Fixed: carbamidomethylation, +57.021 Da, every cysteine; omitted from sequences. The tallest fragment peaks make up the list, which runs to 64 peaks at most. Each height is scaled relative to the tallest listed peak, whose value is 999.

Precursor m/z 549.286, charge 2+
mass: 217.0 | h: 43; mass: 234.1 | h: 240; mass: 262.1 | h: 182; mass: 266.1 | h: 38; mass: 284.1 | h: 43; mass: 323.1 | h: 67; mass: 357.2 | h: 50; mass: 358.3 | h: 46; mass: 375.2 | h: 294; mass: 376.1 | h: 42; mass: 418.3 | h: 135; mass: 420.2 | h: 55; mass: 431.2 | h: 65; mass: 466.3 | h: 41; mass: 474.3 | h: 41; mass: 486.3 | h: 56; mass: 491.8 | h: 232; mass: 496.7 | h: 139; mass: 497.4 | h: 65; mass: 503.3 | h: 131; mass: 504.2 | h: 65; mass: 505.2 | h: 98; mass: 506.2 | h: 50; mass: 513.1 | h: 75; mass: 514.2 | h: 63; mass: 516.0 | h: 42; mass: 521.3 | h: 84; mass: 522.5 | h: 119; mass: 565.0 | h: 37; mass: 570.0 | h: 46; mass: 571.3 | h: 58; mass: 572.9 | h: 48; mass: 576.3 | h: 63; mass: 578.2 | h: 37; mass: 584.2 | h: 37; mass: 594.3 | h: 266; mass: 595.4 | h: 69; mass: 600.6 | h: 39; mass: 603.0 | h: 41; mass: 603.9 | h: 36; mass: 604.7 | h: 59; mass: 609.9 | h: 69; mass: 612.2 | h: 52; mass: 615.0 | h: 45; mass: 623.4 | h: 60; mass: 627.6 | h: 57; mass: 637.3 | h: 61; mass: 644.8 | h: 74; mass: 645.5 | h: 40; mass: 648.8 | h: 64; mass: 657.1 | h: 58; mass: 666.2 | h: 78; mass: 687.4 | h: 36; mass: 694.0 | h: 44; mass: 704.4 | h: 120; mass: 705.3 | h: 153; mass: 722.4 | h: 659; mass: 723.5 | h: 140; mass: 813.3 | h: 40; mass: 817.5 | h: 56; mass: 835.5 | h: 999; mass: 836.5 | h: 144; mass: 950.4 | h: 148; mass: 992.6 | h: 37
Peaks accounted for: 234.1: a2, 262.1: b2, 266.1: y2-H2O, 284.1: y2, 357.2: b3-H2O, 375.2: b3, 376.1: b3 iso1, 418.3: y6++, 431.2: y3, 486.3: b4-NH3, 491.8: y7++, 503.3: b4, 576.3: y4-H2O, 594.3: y4, 595.4: y4 iso1, 704.4: y5-H2O, 705.3: y5-NH3, 722.4: y5, 723.5: y5 iso1, 813.3: b6, 817.5: y6-H2O, 835.5: y6, 836.5: y6 iso1, 950.4: b7
Sequences that fit:
  NFIQYFHK as its M+1 isotope, 0.90
PTMs: none
Calculated mass: 1095.5502 Da
Matched intensity: 65%
Bonds covered: 7 of 7

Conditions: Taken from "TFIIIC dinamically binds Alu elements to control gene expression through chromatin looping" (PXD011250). This sample is of Homo sapiens origin. Experimental condition: extract: chromatin immunoprecipitation, on-bead tryptic digest. Digestion: trypsin. Spectra were acquired by CID fragmentation; the instrument was LTQ Orbitrap Velos. Fragment masses are of low resolution, good to about 0.5 m/z.